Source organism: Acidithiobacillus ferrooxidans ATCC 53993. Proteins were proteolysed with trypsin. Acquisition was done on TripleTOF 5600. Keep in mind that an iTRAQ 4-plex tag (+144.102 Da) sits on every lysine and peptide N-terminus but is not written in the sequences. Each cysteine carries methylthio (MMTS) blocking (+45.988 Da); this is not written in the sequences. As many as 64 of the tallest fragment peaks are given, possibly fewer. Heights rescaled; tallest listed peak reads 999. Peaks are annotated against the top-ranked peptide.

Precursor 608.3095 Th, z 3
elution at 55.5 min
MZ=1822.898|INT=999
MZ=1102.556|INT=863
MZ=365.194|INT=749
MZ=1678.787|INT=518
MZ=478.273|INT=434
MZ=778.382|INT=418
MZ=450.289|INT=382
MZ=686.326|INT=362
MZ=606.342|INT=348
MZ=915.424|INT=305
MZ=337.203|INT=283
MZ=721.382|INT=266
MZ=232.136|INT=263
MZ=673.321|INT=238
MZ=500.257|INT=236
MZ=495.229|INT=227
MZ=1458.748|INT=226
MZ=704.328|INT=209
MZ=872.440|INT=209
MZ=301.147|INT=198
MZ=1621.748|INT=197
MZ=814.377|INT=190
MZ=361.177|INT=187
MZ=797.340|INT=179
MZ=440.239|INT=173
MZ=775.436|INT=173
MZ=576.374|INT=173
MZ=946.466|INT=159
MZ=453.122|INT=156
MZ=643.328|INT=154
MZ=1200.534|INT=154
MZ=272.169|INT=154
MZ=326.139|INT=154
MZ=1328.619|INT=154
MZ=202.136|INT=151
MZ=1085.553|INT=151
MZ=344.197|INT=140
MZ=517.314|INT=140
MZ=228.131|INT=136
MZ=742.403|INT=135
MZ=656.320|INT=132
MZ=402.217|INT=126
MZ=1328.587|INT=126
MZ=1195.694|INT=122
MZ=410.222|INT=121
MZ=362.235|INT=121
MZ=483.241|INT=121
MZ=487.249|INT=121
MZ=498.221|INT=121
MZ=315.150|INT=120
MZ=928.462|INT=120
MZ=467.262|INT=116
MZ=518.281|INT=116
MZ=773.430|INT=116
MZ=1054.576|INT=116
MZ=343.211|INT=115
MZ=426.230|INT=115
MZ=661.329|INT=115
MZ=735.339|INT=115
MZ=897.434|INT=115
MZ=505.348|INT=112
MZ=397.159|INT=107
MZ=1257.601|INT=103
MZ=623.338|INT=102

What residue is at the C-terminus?
R, that is, arginine.

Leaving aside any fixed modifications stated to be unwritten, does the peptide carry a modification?
No, none to report.

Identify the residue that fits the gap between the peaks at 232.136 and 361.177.
A difference of 129.041 is observed; it matches glutamate (E), residue mass 129.043.

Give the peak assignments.
232.136	y2
361.177	y3
1102.556	y10
673.321	y12(2+)
1458.748	y13
365.194	b2
478.273	b3
606.342	b4
778.382	b6
500.257	y4-17
315.150	y5-17(2+)
686.326	y6-17
814.377	y7-17
915.424	y8-17
1085.553	y10-17
1328.619	y12-17
704.328	b5-17
337.203	a2
450.289	a3
1822.898	p

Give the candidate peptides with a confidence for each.
  GYLQDGLTQGEREGR (confident, 99%)

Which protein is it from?
Type I polyketide synthase (DN052_11300, A0A2W1KGV0), residues 810 to 824.

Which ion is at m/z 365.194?
Assignment for m/z 365.194: b2, i.e. the first 2 residues (GY), charge 1+.

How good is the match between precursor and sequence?
theoretical_mz=608.3103; error=-1.3 ppm.